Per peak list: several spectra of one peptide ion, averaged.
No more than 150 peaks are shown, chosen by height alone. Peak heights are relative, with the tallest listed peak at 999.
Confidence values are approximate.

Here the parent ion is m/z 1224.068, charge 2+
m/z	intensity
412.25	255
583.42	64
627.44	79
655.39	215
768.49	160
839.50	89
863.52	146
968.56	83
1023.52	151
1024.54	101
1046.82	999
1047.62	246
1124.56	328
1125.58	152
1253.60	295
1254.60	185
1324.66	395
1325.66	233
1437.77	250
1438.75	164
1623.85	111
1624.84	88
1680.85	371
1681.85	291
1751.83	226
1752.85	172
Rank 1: ELLPGWAGGELAETC(+57.02)SWADTQR
Confidence: good, 90%
Modifications: carbamidomethylation on C15
Chemical formula: C106H159N29O36S
Bonds covered: 9 of 21
Order taken from the database: E1-L3, P4-W6, G9-E10, C15-R22
Peaks accounted for: {"863.52": "y(7) or b(9)-H2O", "1023.52": "y(8)", "1024.54": "y(8) isotope", "1046.82": "y(19)++", "1124.56": "y(9)", "1125.58": "y(9) isotope", "1253.60": "y(10)", "1254.60": "y(10) isotope", "1324.66": "y(11)", "1325.66": "y(11) isotope", "1437.77": "y(12)", "1438.75": "y(12) isotope", "1623.85": "y(14)", "1624.84": "y(14) isotope", "1680.85": "y(15)", "1681.85": "y(15) isotope", "1751.83": "y(16)", "1752.85": "y(16) isotope"}

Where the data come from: The sample originates from Zea mays. Ions fragmented via HCD. Low-resolution MS/MS; allow 0.5 m/z on fragment masses.